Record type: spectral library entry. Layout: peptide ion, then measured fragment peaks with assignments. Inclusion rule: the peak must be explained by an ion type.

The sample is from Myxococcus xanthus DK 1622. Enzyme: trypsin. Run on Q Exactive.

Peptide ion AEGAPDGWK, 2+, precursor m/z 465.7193
m=129.102 i=100 <y1-H2O>
m=173.092 i=61 <a2>
m=70.066 i=46 <P immonium>
m=201.087 i=35 <b2>
m=84.081 i=34 <K-NH3 immonium>
m=602.293 i=32 <y5>
m=730.351 i=30 <y7>
m=102.055 i=26 <E immonium>
m=147.113 i=25 <y1>
m=258.109 i=18 <b3>
m=226.119 i=15 <GAP internal>
m=390.214 i=14 <y3>
m=130.086 i=14 <y1-NH3>
m=301.650 i=12 <y5^2>
m=84.045 i=8 <E-H2O immonium>
m=333.193 i=4 <y2>
m=270.108 i=3 <PDG internal>
Assignment confidence: 0.99